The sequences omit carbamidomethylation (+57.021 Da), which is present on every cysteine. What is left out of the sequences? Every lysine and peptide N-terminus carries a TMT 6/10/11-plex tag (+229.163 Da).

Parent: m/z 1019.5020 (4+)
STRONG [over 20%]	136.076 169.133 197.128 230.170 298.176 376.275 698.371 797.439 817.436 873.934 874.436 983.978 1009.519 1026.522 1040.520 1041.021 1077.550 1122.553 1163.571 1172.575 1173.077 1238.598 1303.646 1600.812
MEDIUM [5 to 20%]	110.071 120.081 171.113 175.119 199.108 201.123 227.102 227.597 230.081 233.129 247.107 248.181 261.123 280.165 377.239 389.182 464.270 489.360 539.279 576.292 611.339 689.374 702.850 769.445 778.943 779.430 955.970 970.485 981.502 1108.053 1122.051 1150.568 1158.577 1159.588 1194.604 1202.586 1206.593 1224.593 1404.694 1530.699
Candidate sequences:
#1 FSFSVPDGQPRPSDYGIYTMPVTPEPYQLCAVAR, 99%
PTMs: only the fixed ones | Chemical formula: C182[13C]4H277N44[15N]O54S2 | Calculated monoisotopic mass: 4073.9858 Da | Error: -1.7 ppm | Bonds covered: 21 of 33 | Protein: Cytochrome P450 2D26 (Cyp2d26, Q8CIM7) | Location: 467-500 | Species: Mus musculus | Order not shown by the fragments: P6-D7, G8-Q9, P10-D14, Y15-G16, P21-V22, P26-Y27, C30-A33
Matched peaks:
120.081,imm. F
136.076,imm. Y
169.133,internal VP-CO
171.113,internal GI
175.119,y1
197.128,internal VP
199.108,internal TP
201.123,internal VT
227.102,internal PE
230.170,cleaved tag
233.129,internal PY-CO
261.123,internal PY
280.165,internal PVT-H2O
298.176,internal PVT
377.239,b1
389.182,internal PYQ
464.270,b2
539.279,y9 2+
576.292,y5
611.339,b3
689.374,y6
698.371,b4
702.850,y12 2+
769.445,a5
779.430,b5-H2O
797.439,b5
817.436,y7
873.934,b14 2+
874.436,b14 2+ M+1
983.978,b16 2+
1009.519,b7
1040.520,b17 2+
1041.021,b17 2+ M+1
1077.550,y9
1122.051,b18 2+
1163.571,b19-H2O 2+
1172.575,b19 2+
1173.077,b19 2+ M+1
1194.604,b9
1206.593,y10
1303.646,y11
1404.694,y12
1600.812,y14

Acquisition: Species of origin: Mus musculus. Conditions of this sample: strain: C57BL/6N; sex: male and female mixed in TMT set. Protease for the digest: trypsin. Instrument = Orbitrap Exploris 240; fragmentation = HCD.